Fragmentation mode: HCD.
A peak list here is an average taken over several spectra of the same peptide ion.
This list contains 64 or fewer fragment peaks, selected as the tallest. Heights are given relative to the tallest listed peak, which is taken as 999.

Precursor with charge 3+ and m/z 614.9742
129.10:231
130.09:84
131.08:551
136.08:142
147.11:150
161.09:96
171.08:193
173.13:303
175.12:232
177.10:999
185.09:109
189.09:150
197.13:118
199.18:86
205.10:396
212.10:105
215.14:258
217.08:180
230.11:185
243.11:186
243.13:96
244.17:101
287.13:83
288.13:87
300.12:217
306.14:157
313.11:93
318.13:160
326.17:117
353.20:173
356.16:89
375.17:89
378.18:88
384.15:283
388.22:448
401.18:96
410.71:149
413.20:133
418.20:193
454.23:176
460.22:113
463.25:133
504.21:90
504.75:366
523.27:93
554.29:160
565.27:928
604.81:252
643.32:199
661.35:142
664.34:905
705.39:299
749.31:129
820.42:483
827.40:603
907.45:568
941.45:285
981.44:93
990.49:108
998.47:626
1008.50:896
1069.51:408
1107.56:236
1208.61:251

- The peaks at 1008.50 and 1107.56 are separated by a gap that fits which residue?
  That is a gap of 99.06, so it matches valine (V) (residue mass 99.07).

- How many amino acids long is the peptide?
  It has 18 residues.

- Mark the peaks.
  147.11 -> y1, 463.25 -> y5, 820.42 -> y8, 410.71 -> y8^2, 907.45 -> y9, 454.23 -> y9^2, 1008.50 -> y10, 504.75 -> y10^2, 1107.56 -> y11, 554.29 -> y11^2, 1208.61 -> y12, 604.81 -> y12^2, 661.35 -> y13^2, 205.10 -> b2, 306.14 -> b3, 129.10 -> y1-H2O, 130.09 -> y1-NH3, 990.49 -> y10-H2O, 288.13 -> b3-H2O, 375.17 -> b4-H2O, 504.21 -> b5-H2O, 177.10 -> a2, 212.10 -> int(ASA-H2O), 230.11 -> int(ASA), 300.12 -> int(TSE-H2O), 318.13 -> int(TSE)

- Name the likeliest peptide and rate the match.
  #1 GFTSEITVTSNGK[Carboxymethyl]SASAK: very high, 99%